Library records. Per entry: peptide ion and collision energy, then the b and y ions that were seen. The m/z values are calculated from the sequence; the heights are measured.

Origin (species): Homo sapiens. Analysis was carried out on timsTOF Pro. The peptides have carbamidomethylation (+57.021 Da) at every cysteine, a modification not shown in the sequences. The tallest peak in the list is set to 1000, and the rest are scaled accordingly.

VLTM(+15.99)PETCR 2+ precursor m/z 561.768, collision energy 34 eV
[
• m/z 213.160 i 479 id b2+
• m/z 565.240 i 497 id y4+
• m/z 662.293 i 1000 id y5+
• m/z 809.328 i 460 id y6+
• m/z 910.376 i 423 id y7+
• m/z 1023.460 i 325 id y8+
]

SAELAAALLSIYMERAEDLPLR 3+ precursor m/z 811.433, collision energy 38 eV
[
• m/z 288.119 i 820 id b3+
• m/z 401.203 i 639 id b4+
• m/z 472.240 i 148 id b5+
• m/z 498.340 i 795 id y4+
• m/z 543.277 i 598 id b6+
• m/z 549.799 i 771 id y9++
• m/z 613.367 i 615 id y5+
• m/z 696.851 i 1000 id y11++
• m/z 796.909 i 1000 id y13++
• m/z 840.483 i 418 id b9+
• m/z 853.451 i 935 id y14++
• m/z 909.993 i 803 id y15++
• m/z 945.511 i 746 id y16++
• m/z 981.030 i 976 id y17++
• m/z 1016.548 i 844 id y18++
• m/z 1073.090 i 558 id y19++
]

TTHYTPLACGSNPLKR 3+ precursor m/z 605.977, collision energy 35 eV
[
• m/z 340.162 i 1000 id b3+
• m/z 351.166 i 886 id b6++
• m/z 503.225 i 430 id b4+
• m/z 604.273 i 424 id b5+
• m/z 627.394 i 367 id y5+
• m/z 885.446 i 411 id b8+
]

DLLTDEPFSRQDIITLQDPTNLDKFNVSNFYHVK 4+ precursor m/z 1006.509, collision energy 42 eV
[
• m/z 342.202 i 154 id b3+
• m/z 383.240 i 56 id y3+
• m/z 443.250 i 858 id b4+
• m/z 558.277 i 846 id b5+
• m/z 691.864 i 642 id y11++
• m/z 709.333 i 907 id b12++
• m/z 765.875 i 241 id b13++
• m/z 784.372 i 167 id b7+
• m/z 822.417 i 321 id b14++
• m/z 872.941 i 636 id b15++
• m/z 931.441 i 296 id b8+
• m/z 961.992 i 1000 id y16++
• m/z 1018.473 i 309 id b9+
• m/z 1019.505 i 111 id y17++
• m/z 1083.534 i 821 id y18++
• m/z 1190.600 i 457 id y20++
• m/z 1247.142 i 364 id y21++
• m/z 1302.632 i 512 id b11+
• m/z 1303.684 i 463 id y22++
• m/z 1417.659 i 370 id b12+
• m/z 1530.743 i 438 id b13+
]

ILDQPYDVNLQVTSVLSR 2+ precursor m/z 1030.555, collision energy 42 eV
[
• m/z 375.235 i 720 id y3+
• m/z 470.261 i 510 id b4+
• m/z 474.303 i 910 id y4+
• m/z 662.383 i 810 id y6+
• m/z 761.452 i 1000 id y7+
• m/z 845.404 i 550 id b7+
• m/z 889.510 i 980 id y8+
• m/z 944.472 i 520 id b8+
• m/z 1058.515 i 400 id b9+
• m/z 1116.637 i 500 id y10+
• m/z 1171.599 i 470 id b10+
]

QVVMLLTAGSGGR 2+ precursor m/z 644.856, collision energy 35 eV
[
• m/z 327.203 i 1000 id b3+
• m/z 376.194 i 559 id y4+
• m/z 433.215 i 712 id y5+
• m/z 571.327 i 491 id b5+
• m/z 605.300 i 669 id y7+
• m/z 718.384 i 636 id y8+
• m/z 831.468 i 559 id y9+
• m/z 856.496 i 407 id b8+
• m/z 962.509 i 483 id y10+
]

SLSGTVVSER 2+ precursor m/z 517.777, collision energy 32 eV
[
• m/z 288.155 i 271 id b3+
• m/z 345.177 i 459 id b4+
• m/z 545.293 i 392 id b6+
• m/z 747.400 i 608 id y7+
• m/z 834.432 i 1000 id y8+
]

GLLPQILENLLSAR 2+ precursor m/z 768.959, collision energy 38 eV
[
• m/z 284.197 i 424 id b3+
• m/z 333.188 i 473 id y3+
• m/z 446.272 i 498 id y4+
• m/z 559.356 i 256 id y5+
• m/z 622.392 i 310 id b6+
• m/z 673.399 i 335 id y6+
• m/z 735.476 i 404 id b7+
• m/z 802.442 i 896 id y7+
• m/z 915.526 i 1000 id y8+
• m/z 1028.610 i 453 id y9+
• m/z 1091.646 i 281 id b10+
• m/z 1156.668 i 365 id y10+
• m/z 1253.721 i 350 id y11+
]

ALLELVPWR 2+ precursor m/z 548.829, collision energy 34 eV
[
• m/z 458.251 i 1000 id y3+
• m/z 540.339 i 727 id b5+
• m/z 557.319 i 482 id y4+
• m/z 670.404 i 800 id y5+
• m/z 799.446 i 718 id y6+
• m/z 912.530 i 455 id y7+
]

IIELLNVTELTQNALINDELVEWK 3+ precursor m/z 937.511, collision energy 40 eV
[
• m/z 227.175 i 478 id b2+
• m/z 333.192 i 271 id y2+
• m/z 356.218 i 1000 id b3+
• m/z 462.235 i 235 id y3+
• m/z 469.302 i 518 id b4+
• m/z 561.303 i 100 id y4+
• m/z 573.295 i 450 id y9++
• m/z 582.386 i 203 id b5+
• m/z 629.838 i 657 id y10++
• m/z 665.356 i 546 id y11++
• m/z 674.387 i 354 id y5+
• m/z 696.429 i 143 id b6+
• m/z 722.378 i 347 id y12++
• m/z 786.407 i 299 id y13++
• m/z 795.497 i 609 id b7+
• m/z 803.430 i 546 id y6+
• m/z 836.931 i 395 id y14++
• m/z 893.473 i 259 id y15++
• m/z 896.545 i 295 id b8+
• m/z 918.457 i 259 id y7+
• m/z 1008.518 i 343 id y17++
• m/z 1025.588 i 582 id b9+
• m/z 1032.500 i 426 id y8+
• m/z 1138.672 i 211 id b10+
• m/z 1145.584 i 327 id y9+
• m/z 1171.616 i 430 id y20++
• m/z 1239.719 i 287 id b11+
• m/z 1258.668 i 255 id y10+
• m/z 1292.679 i 406 id y22++
• m/z 1329.705 i 295 id y11+
• m/z 1367.778 i 263 id b12+
• m/z 1443.748 i 92 id y12+
• m/z 1552.858 i 155 id b14+
]